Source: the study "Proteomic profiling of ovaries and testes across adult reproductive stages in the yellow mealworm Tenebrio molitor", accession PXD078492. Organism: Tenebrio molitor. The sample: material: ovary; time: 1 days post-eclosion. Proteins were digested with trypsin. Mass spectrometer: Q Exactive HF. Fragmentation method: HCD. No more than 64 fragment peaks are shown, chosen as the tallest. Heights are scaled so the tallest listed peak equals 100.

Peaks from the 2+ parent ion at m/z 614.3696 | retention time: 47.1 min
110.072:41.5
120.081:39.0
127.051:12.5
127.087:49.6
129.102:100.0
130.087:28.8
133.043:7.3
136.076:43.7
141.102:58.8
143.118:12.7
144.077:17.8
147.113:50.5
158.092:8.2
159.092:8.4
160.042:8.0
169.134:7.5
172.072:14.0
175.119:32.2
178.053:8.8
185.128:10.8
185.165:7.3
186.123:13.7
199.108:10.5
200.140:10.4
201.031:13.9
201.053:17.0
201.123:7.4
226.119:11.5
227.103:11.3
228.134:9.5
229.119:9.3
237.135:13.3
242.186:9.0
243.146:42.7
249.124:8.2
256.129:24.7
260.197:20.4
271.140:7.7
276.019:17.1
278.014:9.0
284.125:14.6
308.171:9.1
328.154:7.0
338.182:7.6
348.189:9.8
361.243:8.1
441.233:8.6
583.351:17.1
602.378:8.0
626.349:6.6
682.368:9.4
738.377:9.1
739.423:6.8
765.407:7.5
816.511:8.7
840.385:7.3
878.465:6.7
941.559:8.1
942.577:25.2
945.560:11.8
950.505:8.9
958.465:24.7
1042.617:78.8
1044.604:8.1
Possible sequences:
* [+57.0215]-KPETLLQTIK | 0.80
* K[+57.0215]PETLLQTIK | 0.10
Same sequence; the site is what is uncertain.
From protein: Regucalcin (GEV33_010963, A0A8J6HCQ4)
Position in protein: 2307-2316
Observed mass: 1226.725 Da
Fragment assignments under the best match:
110.072:41.5 ?
120.081:39.0 ?
127.051:12.5 ?
127.087:49.6 ?
129.102:100.0 y1-H2O
130.087:28.8 y1-NH3
133.043:7.3 ?
136.076:43.7 ?
141.102:58.8 ?
143.118:12.7 ?
144.077:17.8 ?
147.113:50.5 y1
158.092:8.2 ?
159.092:8.4 ?
160.042:8.0 ?
169.134:7.5 ?
172.072:14.0 ?
175.119:32.2 ?
178.053:8.8 ?
185.128:10.8 ?
185.165:7.3 ?
186.123:13.7 b1
199.108:10.5 ?
200.140:10.4 ?
201.031:13.9 ?
201.053:17.0 ?
201.123:7.4 ?
226.119:11.5 ?
227.103:11.3 ?
228.134:9.5 ?
229.119:9.3 ?
237.135:13.3 ?
242.186:9.0 y2-H2O
243.146:42.7 ?
249.124:8.2 ?
256.129:24.7 ?
260.197:20.4 y2
271.140:7.7 ?
276.019:17.1 ?
278.014:9.0 ?
284.125:14.6 ?
308.171:9.1 ?
328.154:7.0 ?
338.182:7.6 ?
348.189:9.8 ?
361.243:8.1 y3
441.233:8.6 int PETL
583.351:17.1 ?
602.378:8.0 y5
626.349:6.6 b5
682.368:9.4 ?
738.377:9.1 ?
739.423:6.8 b6
765.407:7.5 ?
816.511:8.7 y7
840.385:7.3 ?
878.465:6.7 ?
941.559:8.1 ?
942.577:25.2 ?
945.560:11.8 y8
950.505:8.9 ?
958.465:24.7 ?
1042.617:78.8 y9
1044.604:8.1 ?